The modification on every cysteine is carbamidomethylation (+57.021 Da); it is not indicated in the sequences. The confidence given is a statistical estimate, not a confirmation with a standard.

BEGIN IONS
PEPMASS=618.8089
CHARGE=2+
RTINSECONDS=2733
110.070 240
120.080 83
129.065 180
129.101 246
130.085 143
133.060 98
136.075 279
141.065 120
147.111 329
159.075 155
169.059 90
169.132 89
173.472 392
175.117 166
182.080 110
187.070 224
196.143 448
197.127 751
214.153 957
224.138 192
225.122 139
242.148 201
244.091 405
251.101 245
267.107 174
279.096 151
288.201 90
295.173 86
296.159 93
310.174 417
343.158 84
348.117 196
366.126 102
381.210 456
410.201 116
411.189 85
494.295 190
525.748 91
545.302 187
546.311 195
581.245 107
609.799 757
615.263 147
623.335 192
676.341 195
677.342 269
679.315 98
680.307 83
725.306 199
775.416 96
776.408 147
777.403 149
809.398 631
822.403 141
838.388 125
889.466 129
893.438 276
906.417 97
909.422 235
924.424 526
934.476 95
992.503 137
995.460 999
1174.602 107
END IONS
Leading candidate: QIADGEEIAYK
Estimated probability: 0.99
PTMs: none; Formula: C54H85N13O20; Calculated monoisotopic mass: 1235.6034 Da; Order taken from the database: Q1-I2, G5-E6
Assignments: y1-18 at 129.101 | y1-17 at 130.085 | immonium Y at 136.075 | y1 at 147.111 | internal-AD-28 at 159.075 | internal-AD at 187.070 | a2 at 214.153 | b2-18 at 224.138 | b2-17 at 225.122 | b2 at 242.148 | internal-ADG at 244.091 | b3-18 at 295.173 | b3-17 at 296.159 | y2 at 310.174 | y3 at 381.210 | b4-18 at 410.201 | b4-17 at 411.189 | y4 at 494.295 | prec-18^2+ at 609.799 | y5 at 623.335 | b7-18 at 725.306 | y7 at 809.398 | b8-18 at 838.388 | y8-18 at 906.417 | b9-18 at 909.422 | y8 at 924.424 | y9 at 995.460

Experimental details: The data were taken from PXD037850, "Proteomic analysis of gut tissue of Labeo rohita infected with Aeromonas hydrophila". Species of origin: Labeo rohita. Proteomic comparison of intestine tissue of Labeo rohita (rohu) infected with Aeromonas hydrophila versus PBS-injected controls, sampled 48 hours after challenge. Label-free discovery proteomics on four pooled samples per group, with targeted SRM validation. The sample: material: intestine tissue; treatment: vehicle (PBS injection); time: 48 hours post infection. Proteins were cut into peptides with trypsin. Which instrument and fragmentation? Orbitrap Fusion and HCD.